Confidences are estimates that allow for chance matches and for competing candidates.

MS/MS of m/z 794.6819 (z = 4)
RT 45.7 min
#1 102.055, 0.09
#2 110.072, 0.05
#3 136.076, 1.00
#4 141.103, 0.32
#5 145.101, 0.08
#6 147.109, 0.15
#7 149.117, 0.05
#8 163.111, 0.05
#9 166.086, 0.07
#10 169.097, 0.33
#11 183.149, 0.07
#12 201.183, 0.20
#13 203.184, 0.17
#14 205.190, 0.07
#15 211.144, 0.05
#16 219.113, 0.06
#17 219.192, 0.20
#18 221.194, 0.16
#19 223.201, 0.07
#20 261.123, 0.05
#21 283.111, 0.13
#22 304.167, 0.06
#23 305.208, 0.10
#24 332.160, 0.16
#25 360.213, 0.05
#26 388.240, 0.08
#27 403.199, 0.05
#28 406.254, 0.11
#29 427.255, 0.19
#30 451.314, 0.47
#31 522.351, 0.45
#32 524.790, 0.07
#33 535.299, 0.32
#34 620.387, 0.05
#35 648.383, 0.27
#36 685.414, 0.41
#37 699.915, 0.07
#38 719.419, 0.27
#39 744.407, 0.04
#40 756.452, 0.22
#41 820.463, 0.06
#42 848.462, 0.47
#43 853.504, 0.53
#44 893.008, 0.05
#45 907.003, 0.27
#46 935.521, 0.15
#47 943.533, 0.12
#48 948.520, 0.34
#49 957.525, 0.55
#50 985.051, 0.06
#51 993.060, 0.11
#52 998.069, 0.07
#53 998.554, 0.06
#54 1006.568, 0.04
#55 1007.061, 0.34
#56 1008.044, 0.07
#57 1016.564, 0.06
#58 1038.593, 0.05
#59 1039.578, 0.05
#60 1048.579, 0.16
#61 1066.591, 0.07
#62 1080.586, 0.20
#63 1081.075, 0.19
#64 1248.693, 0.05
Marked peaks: {"451.314": "y1", "522.351": "y2", "685.414": "y3", "756.452": "y4", "853.504": "y5", "427.255": "y5++", "1016.564": "y6", "744.407": "y17+++", "406.254": "b1", "535.299": "b2", "648.383": "b3", "719.419": "b4", "848.462": "b5", "699.915": "b10++", "907.003": "b14++", "957.525": "b15++", "1007.061": "b16++", "1080.586": "b17++", "948.520": "b15-H2O++", "998.554": "b16-NH3++", "620.387": "a3", "820.463": "a5", "141.103": "int PA-CO", "169.097": "int PA", "183.149": "int PI-CO", "211.144": "int PI", "261.123": "int YP", "332.160": "int YPA", "403.199": "int PAYA", "102.055": "imm(E)", "136.076": "imm(Y)"}
Suggested sequence: [iTRAQ8plex]-TELAEPIAIRPTSETVM[Oxidation]YPAYAK[iTRAQ8plex], probability 0.99
Elemental formula: C129[13C]14H231N33[15N]2O43S | Calculated monoisotopic mass: 3174.7096 Da | Intensity explained: 72% | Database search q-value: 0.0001 | Source protein: Bifunctional glutamate/proline--tRNA ligase (EPRS1, A0A452FIH7) | Position in protein: 1116-1138 | Organism: Capra hircus | Neutral mass: 3174.698 Da | Residues whose order the peaks leave open: I7-R10, P11-E14

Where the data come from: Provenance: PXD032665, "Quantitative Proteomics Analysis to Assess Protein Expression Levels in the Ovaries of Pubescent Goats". Species sampled: Capra hircus. Sample details: strain: Anhui white goat; material: ovary; itraq mix: prepubertal and pubertal ovaries. The proteins were cleaved with trypsin. Analysis was carried out on Q Exactive HF.